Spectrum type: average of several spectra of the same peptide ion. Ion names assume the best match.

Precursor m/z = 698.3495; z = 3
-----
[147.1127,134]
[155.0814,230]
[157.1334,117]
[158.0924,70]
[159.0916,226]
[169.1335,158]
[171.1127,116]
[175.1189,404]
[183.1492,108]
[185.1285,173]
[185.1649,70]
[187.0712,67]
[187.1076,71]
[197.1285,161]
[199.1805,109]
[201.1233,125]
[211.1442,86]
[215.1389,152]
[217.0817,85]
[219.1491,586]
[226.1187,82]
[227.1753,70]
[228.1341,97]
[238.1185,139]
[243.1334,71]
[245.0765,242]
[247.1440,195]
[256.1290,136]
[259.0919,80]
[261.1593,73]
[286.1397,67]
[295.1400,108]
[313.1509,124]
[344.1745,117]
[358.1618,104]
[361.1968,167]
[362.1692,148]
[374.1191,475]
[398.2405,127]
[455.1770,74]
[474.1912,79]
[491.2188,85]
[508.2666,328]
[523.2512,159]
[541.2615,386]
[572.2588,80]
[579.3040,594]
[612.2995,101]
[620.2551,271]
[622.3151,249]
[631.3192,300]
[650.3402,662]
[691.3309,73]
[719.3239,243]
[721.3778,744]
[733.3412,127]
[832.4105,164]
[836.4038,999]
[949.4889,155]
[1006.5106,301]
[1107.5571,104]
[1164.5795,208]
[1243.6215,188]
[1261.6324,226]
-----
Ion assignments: 175.1189 -> y1 +R | 361.1968 -> y2 +W | 508.2666 -> y3 +F | 579.3040 -> y4 +A | 650.3402 -> y5 +A | 721.3778 -> y6 +A | 836.4038 -> y7 +D | 949.4889 -> y8 +L | 1006.5106 -> y9 +G | 1107.5571 -> y10 +T | 1164.5795 -> y11 +G | 1261.6324 -> y12 +P | 631.3192 -> y12^2 | 247.1440 -> b2 +FV | 362.1692 -> b3 +D | 491.2188 -> b4 +E | 620.2551 -> b5 +E | 719.3239 -> b6 +V | 832.4105 -> b7 +L | 158.0924 -> y1-NH3 | 344.1745 -> y2-NH3 | 1243.6215 -> y12-H2O | 622.3151 -> y12-H2O^2 | 219.1491 -> a2 | 691.3309 -> a6 | 155.0814 -> int PG | 171.1127 -> int GL | 183.1492 -> int LP-CO | 187.0712 -> int DA | 211.1442 -> int LP | 217.0817 -> int DE-CO | 238.1185 -> int PGT-H2O | 245.0765 -> int DE | 256.1290 -> int PGT | 259.0919 -> int EE | 286.1397 -> int GLD | 313.1509 -> int PGTG | 358.1618 -> int EEV | 374.1191 -> int DEE | 541.2615 -> int PGTGLD | 159.0916 -> W immonium
Possible sequences:
* FVDEEVLPGTGLDAAAFWR (almost certain)
Elemental formula: C97H141N23O29; Matched intensity: 80%; Backbone bonds with an ion: 17 of 18; Protein: Malate synthase G (glcB, P37330); Residues: 19-37; Species: Escherichia coli

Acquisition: The material is from Escherichia coli. Spectra were acquired by HCD fragmentation.